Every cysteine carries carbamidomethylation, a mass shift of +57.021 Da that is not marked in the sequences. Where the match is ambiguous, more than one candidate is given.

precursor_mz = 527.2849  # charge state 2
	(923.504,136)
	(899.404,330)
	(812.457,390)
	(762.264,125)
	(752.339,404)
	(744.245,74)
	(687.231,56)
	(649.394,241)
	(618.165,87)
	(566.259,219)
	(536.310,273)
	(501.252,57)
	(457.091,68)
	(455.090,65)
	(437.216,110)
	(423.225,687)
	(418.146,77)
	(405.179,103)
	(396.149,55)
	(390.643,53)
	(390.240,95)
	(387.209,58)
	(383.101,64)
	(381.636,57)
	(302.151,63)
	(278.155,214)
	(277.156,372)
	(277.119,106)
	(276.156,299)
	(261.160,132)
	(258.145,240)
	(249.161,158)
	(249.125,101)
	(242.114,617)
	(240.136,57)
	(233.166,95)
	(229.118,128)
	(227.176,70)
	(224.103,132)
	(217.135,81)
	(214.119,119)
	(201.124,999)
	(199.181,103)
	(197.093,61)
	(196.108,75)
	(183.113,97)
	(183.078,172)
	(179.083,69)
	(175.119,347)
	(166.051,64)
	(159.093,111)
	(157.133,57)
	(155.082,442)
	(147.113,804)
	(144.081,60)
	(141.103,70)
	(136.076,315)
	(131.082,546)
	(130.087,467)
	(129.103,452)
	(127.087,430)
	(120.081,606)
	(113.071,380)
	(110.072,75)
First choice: [Acetyl]-AQYLIFEK
Reliability: 0.85
Next best: none
Formula: C51H76N10O14
Monoisotopic mass: 1052.5542 Da
Precursor mass error: +0.9 ppm
Share of listed intensity explained: 43%
Backbone bonds with an ion: 6 of 7
Precursor neutral mass: 1052.555 Da
Assignments:
imm F: 120.081
y1-H2O: 129.103
y1-NH3: 130.087
imm Y: 136.076
y1: 147.113
a2: 214.119
b2-H2O: 224.103
b2: 242.114
y2-H2O: 258.145
y2: 276.156
internal YLI: 390.240
b3: 405.179
y3: 423.225
y4: 536.310
y5: 649.394
y6: 812.457

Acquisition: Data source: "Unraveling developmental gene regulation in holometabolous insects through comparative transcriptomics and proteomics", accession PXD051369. The sample material stems from Bombyx mori. Experimental condition: material: whole animal; time: pupa, day 3 post-pupation; stage: pupa. Protease for the digest: trypsin. Acquisition details: instrument Orbitrap Exploris 480, fragmentation HCD.